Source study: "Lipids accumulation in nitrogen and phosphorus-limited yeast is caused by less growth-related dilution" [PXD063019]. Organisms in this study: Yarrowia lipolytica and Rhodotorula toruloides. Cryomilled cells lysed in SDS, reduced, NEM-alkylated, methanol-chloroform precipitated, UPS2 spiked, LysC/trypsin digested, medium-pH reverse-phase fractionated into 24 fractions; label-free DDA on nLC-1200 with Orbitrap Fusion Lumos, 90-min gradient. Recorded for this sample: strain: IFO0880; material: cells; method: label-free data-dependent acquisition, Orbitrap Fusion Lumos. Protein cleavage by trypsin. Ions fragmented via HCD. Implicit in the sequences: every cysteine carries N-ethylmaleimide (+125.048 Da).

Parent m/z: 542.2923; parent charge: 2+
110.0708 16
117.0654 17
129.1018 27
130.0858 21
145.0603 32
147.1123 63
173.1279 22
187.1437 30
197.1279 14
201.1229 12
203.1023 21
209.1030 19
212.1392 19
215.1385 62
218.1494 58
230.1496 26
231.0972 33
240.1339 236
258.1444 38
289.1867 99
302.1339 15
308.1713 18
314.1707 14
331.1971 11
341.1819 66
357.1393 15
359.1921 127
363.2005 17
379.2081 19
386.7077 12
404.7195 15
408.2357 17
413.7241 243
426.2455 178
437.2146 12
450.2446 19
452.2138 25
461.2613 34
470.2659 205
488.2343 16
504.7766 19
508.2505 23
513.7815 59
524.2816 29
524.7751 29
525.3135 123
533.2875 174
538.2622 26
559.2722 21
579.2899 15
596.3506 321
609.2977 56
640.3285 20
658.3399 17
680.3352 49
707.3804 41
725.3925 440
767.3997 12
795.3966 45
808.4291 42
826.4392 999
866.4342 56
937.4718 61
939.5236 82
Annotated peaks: immonium H = 110.0708, a(2) = 117.0654, y(1)-H2O = 129.1018, y(1)-NH3 = 130.0858, b(2) = 145.0603, y(1) = 147.1123, int IT-CO = 187.1437, int IT-H2O = 197.1279, y(2)-NH3 = 201.1229, int TE-CO = 203.1023, int HA = 209.1030, int IT = 215.1385, y(2) = 218.1494, a(3) = 230.1496, int TE = 231.0972, b(3)-H2O = 240.1339, b(3) = 258.1444, y(3) = 289.1867, int TEA = 302.1339, int AVH = 308.1713, a(4) = 331.1971, b(4)-H2O = 341.1819, b(4) = 359.1921, y(7)++ = 363.2005, int AVHA = 379.2081, y(8)-H2O++ = 404.7195, y(4)-H2O = 408.2357, y(8)++ = 413.7241, y(4) = 426.2455, int EAVH = 437.2146, y(9)-H2O++ = 461.2613, y(9)++ = 470.2659, b(5) = 488.2343, y(10)-H2O++ = 504.7766, y(10)++ = 513.7815, y(5) = 525.3135, p-H2O++ = 533.2875, b(6) = 559.2722, y(6) = 596.3506, b(7)-H2O = 640.3285, b(7) = 658.3399, y(7)-H2O = 707.3804, y(7) = 725.3925, a(8) = 767.3997, b(8) = 795.3966, y(8)-H2O = 808.4291, y(8) = 826.4392, b(9) = 866.4342, b(10) = 937.4718, y(9) = 939.5236
Putative IDs:
1. GSITEAVHAAK | almost certain
Modifications: none; Molecular formula: C46H78N14O16; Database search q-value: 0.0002; Observed mass: 1082.570 Da; Residues the ladder does not order: none